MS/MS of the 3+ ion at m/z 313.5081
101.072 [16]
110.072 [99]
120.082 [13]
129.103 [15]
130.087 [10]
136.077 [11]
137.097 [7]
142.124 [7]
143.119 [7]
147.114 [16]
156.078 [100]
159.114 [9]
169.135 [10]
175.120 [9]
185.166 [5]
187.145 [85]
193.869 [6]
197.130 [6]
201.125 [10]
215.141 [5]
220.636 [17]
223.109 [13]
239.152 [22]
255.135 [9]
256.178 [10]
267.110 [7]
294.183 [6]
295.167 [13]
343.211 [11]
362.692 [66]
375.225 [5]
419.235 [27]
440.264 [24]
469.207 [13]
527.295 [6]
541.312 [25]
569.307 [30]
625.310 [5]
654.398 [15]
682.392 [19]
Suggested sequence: TLVRPSEH
Certainty: high
Elemental formula: C40H67N13O13
Mass error: +4.6 ppm
Intensity explained: 59%
Taxon: Homo sapiens
Stretches of unproven order: P5-S6
Identified fragments:
101.072 [16] = unknown
110.072 [99] = imm. H
120.082 [13] = unknown
129.103 [15] = unknown
130.087 [10] = unknown
136.077 [11] = unknown
137.097 [7] = unknown
142.124 [7] = unknown
143.119 [7] = unknown
147.114 [16] = unknown
156.078 [100] = y1+
159.114 [9] = unknown
169.135 [10] = unknown
175.120 [9] = unknown
185.166 [5] = unknown
187.145 [85] = a2+
193.869 [6] = unknown
197.130 [6] = b2-H2O+
201.125 [10] = unknown
215.141 [5] = b2+
220.636 [17] = unknown
223.109 [13] = unknown
239.152 [22] = unknown
255.135 [9] = unknown
256.178 [10] = VR internal
267.110 [7] = y2-H2O+
294.183 [6] = unknown
295.167 [13] = unknown
343.211 [11] = unknown
362.692 [66] = y6++
375.225 [5] = unknown
419.235 [27] = y7++
440.264 [24] = VRPS internal
469.207 [13] = y4+
527.295 [6] = unknown
541.312 [25] = unknown
569.307 [30] = unknown
625.310 [5] = y5+
654.398 [15] = b6+
682.392 [19] = unknown

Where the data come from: This one is from Homo sapiens. Sample details: material: saliva; clinical group: healthy. Acquired with HCD fragmentation.